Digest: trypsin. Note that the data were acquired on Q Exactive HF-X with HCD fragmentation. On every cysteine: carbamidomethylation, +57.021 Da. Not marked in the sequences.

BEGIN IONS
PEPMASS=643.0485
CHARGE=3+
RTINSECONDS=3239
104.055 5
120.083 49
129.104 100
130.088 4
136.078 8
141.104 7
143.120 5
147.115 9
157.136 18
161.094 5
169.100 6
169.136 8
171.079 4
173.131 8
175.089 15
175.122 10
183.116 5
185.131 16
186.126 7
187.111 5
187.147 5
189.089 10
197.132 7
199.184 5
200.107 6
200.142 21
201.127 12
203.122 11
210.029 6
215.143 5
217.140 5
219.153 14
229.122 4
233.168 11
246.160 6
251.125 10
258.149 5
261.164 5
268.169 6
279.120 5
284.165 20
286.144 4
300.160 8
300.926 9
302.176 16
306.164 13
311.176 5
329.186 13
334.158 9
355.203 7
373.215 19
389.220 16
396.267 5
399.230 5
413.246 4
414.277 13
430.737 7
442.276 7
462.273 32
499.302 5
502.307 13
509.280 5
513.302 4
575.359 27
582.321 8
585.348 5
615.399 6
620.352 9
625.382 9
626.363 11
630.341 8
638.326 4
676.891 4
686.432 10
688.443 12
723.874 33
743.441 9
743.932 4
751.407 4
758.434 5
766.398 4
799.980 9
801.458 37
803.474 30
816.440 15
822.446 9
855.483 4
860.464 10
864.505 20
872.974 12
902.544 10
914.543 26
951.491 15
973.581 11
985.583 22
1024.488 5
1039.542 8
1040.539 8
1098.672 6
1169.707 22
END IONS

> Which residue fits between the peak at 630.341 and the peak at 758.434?
Gap: 128.093 | Match: lysine (K) | Residue mass: 128.095

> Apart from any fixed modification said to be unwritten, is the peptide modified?
Modifications to report: none.

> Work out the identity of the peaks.
immonium M 104.055, y1 175.122, b2-NH3 183.116, b2 200.142, PVA internal 268.169, AVD internal 286.144, ELG internal 300.160, b3-H2O 311.176, b3 329.186, KPVA internal 396.267, AVDL internal 399.230, a4 414.277, b4 442.276, y4 462.273, b10(2+) 513.302, y5 575.359, b12(2+) 620.352, b6 630.341, b13(2+) 676.891, y6 688.443, y14(2+) 743.441, b7 758.434, y15(2+) 799.980, y7 803.474, b8 855.483, y16(2+) 864.505, y8 902.544, y9 973.581, y11 1169.707

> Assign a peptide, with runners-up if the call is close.
AKELGMKPVAVDLISSLR
Conf.: firm
Further peaks fit a co-eluting peptide: TSLAIDAIINQK, 2+, precursor 643.88. Ions: y1 147.115, b2 189.089, b3 302.176, b4 373.215, y3 389.220, y4 502.307, y6 686.432, y7 801.458, y8 914.543, y9 985.583, y10 1098.672